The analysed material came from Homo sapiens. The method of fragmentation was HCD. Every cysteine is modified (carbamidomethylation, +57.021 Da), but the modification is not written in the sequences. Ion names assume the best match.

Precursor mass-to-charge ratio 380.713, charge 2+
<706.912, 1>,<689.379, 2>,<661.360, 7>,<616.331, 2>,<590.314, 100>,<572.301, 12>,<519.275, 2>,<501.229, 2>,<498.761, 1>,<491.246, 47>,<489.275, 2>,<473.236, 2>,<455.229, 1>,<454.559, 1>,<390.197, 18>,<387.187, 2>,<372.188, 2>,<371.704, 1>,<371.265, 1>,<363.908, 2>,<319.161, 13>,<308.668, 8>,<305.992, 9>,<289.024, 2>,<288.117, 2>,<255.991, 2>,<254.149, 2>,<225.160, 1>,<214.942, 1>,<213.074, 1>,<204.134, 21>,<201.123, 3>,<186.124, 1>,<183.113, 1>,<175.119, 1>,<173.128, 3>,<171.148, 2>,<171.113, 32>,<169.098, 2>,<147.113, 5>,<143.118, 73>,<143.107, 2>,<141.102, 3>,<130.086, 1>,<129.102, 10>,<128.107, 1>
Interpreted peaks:
m/z 147.113: y1 +K
m/z 204.134: y2 +G
m/z 319.161: y3 +D
m/z 390.197: y4 +A
m/z 491.246: y5 +T
m/z 590.314: y6 +V
m/z 689.379: y7 +V
m/z 171.113: b2 +AV
m/z 129.102: y1-H2O
m/z 130.086: y1-NH3
m/z 186.124: y2-H2O
m/z 372.188: y4-H2O
m/z 473.236: y5-H2O
m/z 572.301: y6-H2O
m/z 143.118: a2
m/z 371.704: precursor-H2O++
m/z 173.128: internal-VT-CO
m/z 183.113: internal-VT-H2O
m/z 201.123: internal-VT
m/z 288.117: internal-TAD
m/z 387.187: internal-VTAD
Match: AVVTADGK
Confidence in the match: 0.99
Modified residues: none | Chemical formula: C32H57N9O12 | Monoisotopic mass: 759.4127 Da | Protein's organism: Homo sapiens | Residues whose order the peaks leave open: none